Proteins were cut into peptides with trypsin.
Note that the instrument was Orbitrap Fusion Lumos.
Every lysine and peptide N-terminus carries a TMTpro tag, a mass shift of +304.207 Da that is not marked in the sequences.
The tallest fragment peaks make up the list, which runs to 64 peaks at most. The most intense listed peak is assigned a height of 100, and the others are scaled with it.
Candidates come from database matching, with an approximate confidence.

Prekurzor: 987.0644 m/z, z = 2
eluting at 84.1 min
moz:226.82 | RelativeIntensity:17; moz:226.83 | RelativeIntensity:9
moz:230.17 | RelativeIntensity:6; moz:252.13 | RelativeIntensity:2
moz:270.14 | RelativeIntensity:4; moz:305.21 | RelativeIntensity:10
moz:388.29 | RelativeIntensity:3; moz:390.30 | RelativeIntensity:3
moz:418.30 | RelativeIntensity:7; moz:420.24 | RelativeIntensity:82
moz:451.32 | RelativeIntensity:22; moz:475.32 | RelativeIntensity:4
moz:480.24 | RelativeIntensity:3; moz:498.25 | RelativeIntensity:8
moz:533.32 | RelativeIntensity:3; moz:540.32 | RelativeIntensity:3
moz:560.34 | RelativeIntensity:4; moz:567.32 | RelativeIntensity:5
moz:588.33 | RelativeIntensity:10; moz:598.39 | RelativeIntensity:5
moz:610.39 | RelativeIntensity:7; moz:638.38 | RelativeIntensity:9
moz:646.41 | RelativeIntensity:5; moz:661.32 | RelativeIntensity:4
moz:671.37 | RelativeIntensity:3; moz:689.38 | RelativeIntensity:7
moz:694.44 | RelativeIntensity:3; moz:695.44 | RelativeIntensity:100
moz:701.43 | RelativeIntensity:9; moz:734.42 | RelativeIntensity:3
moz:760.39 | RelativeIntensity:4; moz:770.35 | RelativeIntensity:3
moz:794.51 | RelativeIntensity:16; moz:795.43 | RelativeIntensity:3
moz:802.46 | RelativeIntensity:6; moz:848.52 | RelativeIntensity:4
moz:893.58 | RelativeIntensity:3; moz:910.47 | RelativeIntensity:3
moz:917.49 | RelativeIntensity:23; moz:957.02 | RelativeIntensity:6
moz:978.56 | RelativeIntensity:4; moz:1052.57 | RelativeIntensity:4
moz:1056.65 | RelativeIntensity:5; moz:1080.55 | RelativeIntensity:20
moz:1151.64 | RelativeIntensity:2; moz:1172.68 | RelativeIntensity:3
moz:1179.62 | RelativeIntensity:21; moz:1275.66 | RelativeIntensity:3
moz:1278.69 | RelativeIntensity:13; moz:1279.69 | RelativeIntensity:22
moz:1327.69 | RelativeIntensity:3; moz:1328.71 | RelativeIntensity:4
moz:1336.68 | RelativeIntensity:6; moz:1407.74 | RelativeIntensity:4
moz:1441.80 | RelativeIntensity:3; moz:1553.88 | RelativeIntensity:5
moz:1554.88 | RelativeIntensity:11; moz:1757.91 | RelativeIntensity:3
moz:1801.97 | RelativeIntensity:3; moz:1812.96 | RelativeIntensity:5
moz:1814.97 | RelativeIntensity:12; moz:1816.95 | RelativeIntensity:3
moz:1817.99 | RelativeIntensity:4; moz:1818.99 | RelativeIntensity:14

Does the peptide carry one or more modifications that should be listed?
None.

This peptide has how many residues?
The peptide is 12 residues long.

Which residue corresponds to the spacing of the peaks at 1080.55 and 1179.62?
The residue mass of valine (V) is 99.07, which matches the gap of 99.07.

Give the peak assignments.
ion	m/z
y1 +K	451.32
y2 +F	598.39
y3 +P	695.44
y4 +V	794.51
y5 +V	893.58
y6 +Y	1056.65
y11	1553.88
b1 +D	420.24
b3 +PA	588.33
b4 +T	689.38
b5 +L	802.46
b6 +D	917.49
b7 +Y	1080.55
b8 +V	1179.62
b9 +V	1278.69
b4-H2O	671.37
a3	560.34
prec-NH3++	978.56
PAT-H2O internal	252.13
PAT internal	270.14
PATLD internal	498.25
PATLDY internal	661.32
cleaved tag	305.21

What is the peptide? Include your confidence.
DPATLDYVVPFK
Reliability: 99%
Could also be: none close

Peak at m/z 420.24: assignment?
The peak at m/z 420.24 is assigned to b1, which represents the first residue (D), charge 1+.